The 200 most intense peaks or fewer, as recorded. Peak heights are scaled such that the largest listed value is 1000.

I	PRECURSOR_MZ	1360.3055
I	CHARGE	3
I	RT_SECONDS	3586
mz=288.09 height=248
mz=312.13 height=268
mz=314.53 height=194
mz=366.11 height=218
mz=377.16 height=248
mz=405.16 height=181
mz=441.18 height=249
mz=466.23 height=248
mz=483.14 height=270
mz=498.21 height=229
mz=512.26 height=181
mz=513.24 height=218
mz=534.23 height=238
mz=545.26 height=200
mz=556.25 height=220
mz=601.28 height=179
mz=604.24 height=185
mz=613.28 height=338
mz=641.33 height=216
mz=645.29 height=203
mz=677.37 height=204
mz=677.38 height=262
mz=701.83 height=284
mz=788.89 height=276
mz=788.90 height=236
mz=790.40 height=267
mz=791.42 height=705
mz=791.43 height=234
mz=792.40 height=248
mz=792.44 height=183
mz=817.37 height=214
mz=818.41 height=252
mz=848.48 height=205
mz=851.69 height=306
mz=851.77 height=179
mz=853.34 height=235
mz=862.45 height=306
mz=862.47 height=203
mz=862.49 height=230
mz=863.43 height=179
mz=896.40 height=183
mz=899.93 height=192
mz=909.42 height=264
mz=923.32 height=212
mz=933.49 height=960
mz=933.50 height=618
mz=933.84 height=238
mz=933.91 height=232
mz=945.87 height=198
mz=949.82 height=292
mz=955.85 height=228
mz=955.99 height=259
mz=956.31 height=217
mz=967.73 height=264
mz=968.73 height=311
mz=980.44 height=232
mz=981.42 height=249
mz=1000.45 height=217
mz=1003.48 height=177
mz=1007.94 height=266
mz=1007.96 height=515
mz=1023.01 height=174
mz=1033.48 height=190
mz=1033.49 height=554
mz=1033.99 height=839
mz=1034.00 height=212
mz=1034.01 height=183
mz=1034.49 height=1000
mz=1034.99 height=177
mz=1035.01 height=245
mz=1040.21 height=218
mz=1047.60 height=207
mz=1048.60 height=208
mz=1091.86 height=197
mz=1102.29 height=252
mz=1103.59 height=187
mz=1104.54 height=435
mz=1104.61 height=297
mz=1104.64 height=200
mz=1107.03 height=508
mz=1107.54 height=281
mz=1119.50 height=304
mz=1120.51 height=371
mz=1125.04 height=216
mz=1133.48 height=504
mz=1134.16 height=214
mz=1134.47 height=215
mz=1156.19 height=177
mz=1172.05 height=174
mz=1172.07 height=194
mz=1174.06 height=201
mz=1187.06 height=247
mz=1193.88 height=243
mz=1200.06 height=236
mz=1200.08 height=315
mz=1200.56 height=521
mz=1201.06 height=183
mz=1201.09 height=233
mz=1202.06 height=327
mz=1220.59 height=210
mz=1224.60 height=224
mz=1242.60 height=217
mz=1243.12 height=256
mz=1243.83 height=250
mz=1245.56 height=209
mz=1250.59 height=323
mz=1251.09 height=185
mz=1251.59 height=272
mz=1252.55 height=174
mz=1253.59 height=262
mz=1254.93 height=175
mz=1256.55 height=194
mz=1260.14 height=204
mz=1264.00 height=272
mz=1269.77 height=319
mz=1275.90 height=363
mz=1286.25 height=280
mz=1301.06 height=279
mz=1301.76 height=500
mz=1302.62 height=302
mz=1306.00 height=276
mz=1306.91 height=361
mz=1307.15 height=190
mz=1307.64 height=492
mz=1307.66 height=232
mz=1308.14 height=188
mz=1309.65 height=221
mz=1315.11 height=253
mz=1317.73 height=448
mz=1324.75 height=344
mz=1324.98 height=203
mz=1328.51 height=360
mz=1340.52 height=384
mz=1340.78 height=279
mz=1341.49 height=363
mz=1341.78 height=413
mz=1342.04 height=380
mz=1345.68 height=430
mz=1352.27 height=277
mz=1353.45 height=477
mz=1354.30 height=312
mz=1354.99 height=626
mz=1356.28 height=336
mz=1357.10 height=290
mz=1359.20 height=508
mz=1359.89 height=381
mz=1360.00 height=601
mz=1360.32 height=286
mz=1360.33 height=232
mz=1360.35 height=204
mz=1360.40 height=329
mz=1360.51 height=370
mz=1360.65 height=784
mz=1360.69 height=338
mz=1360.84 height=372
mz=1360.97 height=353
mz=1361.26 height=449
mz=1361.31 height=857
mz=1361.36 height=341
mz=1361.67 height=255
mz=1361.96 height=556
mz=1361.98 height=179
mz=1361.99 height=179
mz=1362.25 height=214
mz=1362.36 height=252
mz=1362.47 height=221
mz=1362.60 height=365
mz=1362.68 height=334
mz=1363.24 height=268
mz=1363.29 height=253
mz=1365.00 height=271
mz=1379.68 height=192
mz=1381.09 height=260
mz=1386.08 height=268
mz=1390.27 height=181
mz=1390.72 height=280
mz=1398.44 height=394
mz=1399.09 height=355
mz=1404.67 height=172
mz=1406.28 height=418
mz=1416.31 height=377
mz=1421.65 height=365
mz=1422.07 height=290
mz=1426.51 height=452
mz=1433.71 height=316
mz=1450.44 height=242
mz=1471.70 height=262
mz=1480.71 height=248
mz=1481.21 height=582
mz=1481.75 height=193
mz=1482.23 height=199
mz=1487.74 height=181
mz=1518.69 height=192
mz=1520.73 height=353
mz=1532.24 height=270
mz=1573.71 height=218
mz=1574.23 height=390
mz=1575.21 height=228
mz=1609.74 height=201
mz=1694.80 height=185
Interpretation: WLGPFSENSTPSYLTGEFPGDYGWDTAGLAADPITFAK
P(correct): 90%
Lower-ranked matches: none
Monoisotopic mass: 4077.8949 Da; Precursor error: -0.1 ppm; Precursor neutral mass: 4077.895 Da; Order not fixed by the main ion series: W1-F5, S6-E7, N8-T10, P11-L14, G16-E17, P19-W24, T26-A27, G28-L29, D32-I34, T35-K38
Explained peaks: 466.23 -> y4 | 791.42 -> y7 | 862.45 -> y8 | 933.49 -> y9 | 1103.59 -> y11 | 1275.90 -> y13 | 1390.72 -> y14 | 1033.99 -> y20^2+ | 1107.03 -> y21^2+ | 1200.56 -> y23^2+ | 1250.59 -> y24^2+ | 1480.71 -> y28^2+ | 601.28 -> b5 | 817.37 -> b7 | 1119.50 -> b10 | 1573.71 -> b29^2+ | 1000.45 -> b9-18

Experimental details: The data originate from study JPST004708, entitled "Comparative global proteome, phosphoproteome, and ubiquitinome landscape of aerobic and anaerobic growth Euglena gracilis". Sample source (organism): Euglena gracilis. The sample: strain: NIES-48; material: cells; treatment: aerobic; medium: nitrogen-free modified Cramer-Myers medium pH 3.5; extract: K-epsilon-GG ubiquitin remnant peptide enrichment; method: timsTOF HT, 60 min gradient, DDA. The proteins had been digested by trypsin. Fragment masses are of low resolution, good to about 0.5 m/z.